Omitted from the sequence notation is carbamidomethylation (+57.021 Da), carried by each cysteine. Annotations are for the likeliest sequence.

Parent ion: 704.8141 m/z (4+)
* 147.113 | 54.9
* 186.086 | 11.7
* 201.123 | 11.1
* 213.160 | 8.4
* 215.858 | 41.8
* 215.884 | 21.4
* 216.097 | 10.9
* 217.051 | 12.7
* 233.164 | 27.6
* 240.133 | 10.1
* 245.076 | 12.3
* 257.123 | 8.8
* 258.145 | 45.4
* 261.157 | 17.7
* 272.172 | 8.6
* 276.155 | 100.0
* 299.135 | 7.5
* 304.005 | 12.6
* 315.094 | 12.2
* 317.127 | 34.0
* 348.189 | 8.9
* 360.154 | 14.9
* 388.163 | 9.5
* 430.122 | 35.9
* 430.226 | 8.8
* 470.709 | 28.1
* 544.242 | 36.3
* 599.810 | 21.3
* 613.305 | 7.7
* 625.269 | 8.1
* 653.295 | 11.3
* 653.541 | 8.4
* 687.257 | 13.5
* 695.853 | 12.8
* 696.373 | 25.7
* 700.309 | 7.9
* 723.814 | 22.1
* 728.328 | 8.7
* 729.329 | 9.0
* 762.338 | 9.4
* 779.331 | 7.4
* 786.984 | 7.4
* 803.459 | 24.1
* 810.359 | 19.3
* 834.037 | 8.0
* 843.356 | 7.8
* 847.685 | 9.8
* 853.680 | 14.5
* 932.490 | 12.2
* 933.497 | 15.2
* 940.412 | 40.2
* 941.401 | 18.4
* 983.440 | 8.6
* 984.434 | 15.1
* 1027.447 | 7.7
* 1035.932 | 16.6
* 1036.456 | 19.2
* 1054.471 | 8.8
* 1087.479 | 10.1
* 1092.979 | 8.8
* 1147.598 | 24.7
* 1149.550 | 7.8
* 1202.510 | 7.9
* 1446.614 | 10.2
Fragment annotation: y1 (147.113); y3 (348.189); y5 (613.305); y6 (728.328); y7 (843.356); y8 (940.412); y8^2 (470.709); y9 (1087.479); y9^2 (544.242); y10 (1202.510); y12 (1446.614); y12^2 (723.814); y18^2 (1035.932); y20^3 (762.338); y22^3 (810.359); y23^3 (834.037); b3 (317.127); b4 (388.163); y13-NH3^2 (779.331); y17-H2O^2 (983.440); y18-NH3^2 (1027.447); b8-NH3 (729.329); b20-NH3^2 (1036.456); prec-H2O^4 (700.309); int. AGS (216.097); int. GQA (257.123); int. PFD (360.154)
Sequences that fit:
* MGQAGSTISNSHAQPFDFPDDHQNSK	almost certain
Mods: none
Formula: C118H174N36O43S
Calculated monoisotopic mass: 2815.2256 Da
Explained intensity: 39%
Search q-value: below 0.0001
Source protein: Gap junction alpha-1 protein (GJA1, P18246)
Position in protein: 321-346
Residues whose order the peaks leave open: M1-Q3, G5-S6, T7-I8, S9-Q14, P15-F16, H22-Q23, N24-S25

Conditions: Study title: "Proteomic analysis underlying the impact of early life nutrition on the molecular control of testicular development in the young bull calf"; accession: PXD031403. The sample was prepared from Bos taurus. Recorded for this sample: material: testes parenchyma. Digestion: trypsin. MS/MS on Q Exactive, fragmentation by HCD.